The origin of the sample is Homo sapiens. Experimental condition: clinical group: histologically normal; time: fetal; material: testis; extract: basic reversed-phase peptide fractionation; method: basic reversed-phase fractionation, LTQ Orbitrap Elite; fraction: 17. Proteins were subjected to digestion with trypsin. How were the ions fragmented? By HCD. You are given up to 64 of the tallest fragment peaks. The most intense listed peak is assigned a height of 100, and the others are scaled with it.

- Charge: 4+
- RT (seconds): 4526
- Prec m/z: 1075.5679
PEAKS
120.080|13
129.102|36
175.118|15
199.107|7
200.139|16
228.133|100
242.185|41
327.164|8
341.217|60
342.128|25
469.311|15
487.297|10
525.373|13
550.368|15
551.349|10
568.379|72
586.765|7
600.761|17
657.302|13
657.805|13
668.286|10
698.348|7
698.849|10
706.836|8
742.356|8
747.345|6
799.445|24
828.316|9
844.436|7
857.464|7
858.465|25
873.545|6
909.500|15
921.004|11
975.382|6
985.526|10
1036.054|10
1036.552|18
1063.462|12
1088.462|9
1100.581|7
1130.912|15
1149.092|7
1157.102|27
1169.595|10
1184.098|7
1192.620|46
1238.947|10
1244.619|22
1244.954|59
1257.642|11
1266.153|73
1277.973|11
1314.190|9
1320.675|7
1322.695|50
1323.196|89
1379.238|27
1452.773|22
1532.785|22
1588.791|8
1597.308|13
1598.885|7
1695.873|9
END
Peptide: [Carbamyl]-AILKVPEDPTQC[Carbamidomethyl]FLLFANQTEKDIILREDLEELQAR
Chance of being right: 99%
Close rivals: nothing close
Mods: carbamylation on the N-terminus and carbamidomethylation on C12
Formula: C190H308N50O61S
Theoretical neutral mass: 4298.2257 Da
Precursor mass error: +3.9 ppm
Intensity explained: 81%
Backbone bonds with an ion: 19 of 35
Protein match: NADH-cytochrome b5 reductase 1 (CYB5R1, Q9UHQ9)
Ion assignments: Imm-F (120.080); y1+ (175.118); internal PT (199.107); a2+ (200.139); b2+ (228.133); internal LK (242.185); internal PTQ (327.164); b3+ (341.217); internal PED (342.128); b4+ (469.311); y4+ (487.297); b5-H2O+ (550.368); b5-NH3+ (551.349); b5+ (568.379); internal PEDPTQ (668.286); b12++ (698.348); b12++ iso1 (698.849); internal PTQC[Carbamidomethyl]FL (747.345); y13++ (799.445); y21+++ (844.436); y7+ (858.465); b8+ (909.500); y15++ (921.004); y16++ (985.526); y17++ (1036.054); y17++ iso1 (1036.552); y28+++ (1130.912); y19++ (1157.102); y20-NH3++ (1184.098); y20++ (1192.620); y31+++ (1244.619); y31+++ iso1 (1244.954); y21-NH3++ (1257.642); y21++ (1266.153); y22-NH3++ (1314.190); y22++ (1322.695); y22++ iso1 (1323.196); y23++ (1379.238); y24++ (1452.773); y25++ (1532.785); y28++ (1695.873)